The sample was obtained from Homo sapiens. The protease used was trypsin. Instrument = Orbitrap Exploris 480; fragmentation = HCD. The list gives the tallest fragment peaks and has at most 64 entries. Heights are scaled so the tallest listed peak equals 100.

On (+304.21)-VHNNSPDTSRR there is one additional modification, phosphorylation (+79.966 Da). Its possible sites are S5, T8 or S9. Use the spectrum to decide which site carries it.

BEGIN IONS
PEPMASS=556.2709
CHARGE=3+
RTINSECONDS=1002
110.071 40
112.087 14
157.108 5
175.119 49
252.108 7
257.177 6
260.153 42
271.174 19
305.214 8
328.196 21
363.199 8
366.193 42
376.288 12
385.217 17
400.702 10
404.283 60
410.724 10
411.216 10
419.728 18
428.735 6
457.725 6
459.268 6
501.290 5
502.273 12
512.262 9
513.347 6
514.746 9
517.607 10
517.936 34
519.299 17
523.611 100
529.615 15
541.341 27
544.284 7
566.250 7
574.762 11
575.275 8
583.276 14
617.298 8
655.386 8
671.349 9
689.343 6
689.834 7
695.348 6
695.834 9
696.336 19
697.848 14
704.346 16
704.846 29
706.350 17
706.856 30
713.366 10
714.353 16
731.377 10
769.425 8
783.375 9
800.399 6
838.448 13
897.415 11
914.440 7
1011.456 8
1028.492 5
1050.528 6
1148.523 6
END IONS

The position is S5, as in (+304.21)-VHNNS(+79.97)PDTSRR. A fit to y4++ at 260.153, y6++ at 366.193 and y4 at 519.299 is obtained with S5 and not with T8. Take y4++ at 260.153, y6++ at 366.193 and y4 at 519.299: this evidence fits S5 and not S9.

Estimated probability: 0.99
Identified fragments: 175.119 y1; 519.299 y4; 260.153 y4++; 731.377 y6; 366.193 y6++; 404.283 b1; 541.341 b2; 271.174 b2++; 655.386 b3; 328.196 b3++; 769.425 b4; 385.217 b4++; 157.108 y1-H2O; 501.290 y4-H2O; 502.273 y4-NH3; 617.298 y5-NH3; 713.366 y6-H2O; 714.353 y6-NH3; 800.399 y7-H3PO4; 400.702 y7-H3PO4++; 914.440 y8-H3PO4; 457.725 y8-H3PO4++; 1028.492 y9-H3PO4; 514.746 y9-H3PO4++; 583.276 y10-H3PO4++; 838.448 b5-H3PO4; 419.728 b5-H3PO4++; 1050.528 b7-H3PO4; 376.288 a1; 513.347 a2; 523.611 p-H3PO4+++; 252.108 int(HN); 110.071 imm. H; 112.087 imm. R-NH3; 305.214 tag ion